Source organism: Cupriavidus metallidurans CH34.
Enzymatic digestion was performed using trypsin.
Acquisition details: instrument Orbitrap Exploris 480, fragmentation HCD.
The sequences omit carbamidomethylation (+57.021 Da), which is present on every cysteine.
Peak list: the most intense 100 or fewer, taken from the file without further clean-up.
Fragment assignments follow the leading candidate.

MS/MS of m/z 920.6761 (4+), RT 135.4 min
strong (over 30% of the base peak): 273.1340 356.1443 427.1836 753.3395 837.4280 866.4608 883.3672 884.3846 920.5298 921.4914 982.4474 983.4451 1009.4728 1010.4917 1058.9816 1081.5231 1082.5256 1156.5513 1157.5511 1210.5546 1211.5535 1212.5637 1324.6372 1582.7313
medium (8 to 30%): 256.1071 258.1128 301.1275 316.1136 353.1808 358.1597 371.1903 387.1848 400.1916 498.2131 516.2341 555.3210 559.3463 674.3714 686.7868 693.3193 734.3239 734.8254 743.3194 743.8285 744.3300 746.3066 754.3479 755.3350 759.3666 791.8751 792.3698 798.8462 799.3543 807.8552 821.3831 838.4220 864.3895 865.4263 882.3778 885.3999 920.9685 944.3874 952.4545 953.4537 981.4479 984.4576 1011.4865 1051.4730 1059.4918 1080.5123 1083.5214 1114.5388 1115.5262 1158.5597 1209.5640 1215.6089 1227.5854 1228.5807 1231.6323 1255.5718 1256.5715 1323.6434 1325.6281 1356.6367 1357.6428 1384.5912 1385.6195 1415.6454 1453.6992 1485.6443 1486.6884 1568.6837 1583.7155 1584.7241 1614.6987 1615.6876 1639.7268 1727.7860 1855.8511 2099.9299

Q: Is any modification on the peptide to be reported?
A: None to report.

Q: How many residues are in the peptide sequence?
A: It has 33 residues.

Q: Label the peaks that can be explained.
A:
559.3463  y5+
674.3714  y6+ +D
837.4280  y7+ +Y
952.4545  y8+ +D
1009.4728  y9+ +G
1156.5513  y10+ +F
1227.5854  y11+ +A
1356.6367  y12+ +E
1582.7313  y14+ +PE
791.8751  y14++
1051.4730  b10+
1255.5718  b12+ +GF
1384.5912  b13+ +E
1485.6443  b14+ +T
743.3194  b14++
1614.6987  b15+ +E
807.8552  b15++
1727.7860  b16+ +L
864.3895  b16++
1855.8511  b17+ +Q
1209.5640  y11-H2O+
1210.5546  y11-NH3+
734.3239  b14-H2O++
798.8462  b15-H2O++
316.1136  int. DAE
353.1808  int. ELQ-H2O
356.1443  int. EPE
371.1903  int. ELQ
427.1836  int. PEEA
734.8254  b14-H2O++ M+1
792.3698  y14++ M+1
799.3543  b15-H2O++ M+1
953.4537  y8+ M+1
1157.5511  y10+ M+1
1158.5597  y10+ M+2
1211.5535  y11-NH3+ M+1
1212.5637  y11-NH3+ M+2
1228.5807  y11+ M+1
1256.5715  b12+ M+1
1357.6428  y12+ M+1

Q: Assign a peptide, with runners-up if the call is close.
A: IEEALDGHDAGFETELQLEPEEAFGDYDAELVK
Probability correct: 99%
Alternatives: none found
Likely co-fragmented peptide: SLADELEVVEGMQFDR (2+, m/z 919.44): b4+ 387.1848, b5+ 516.2341, y6+ 753.3395, y7+ 882.3778, y8+ 981.4479, y9+ 1080.5123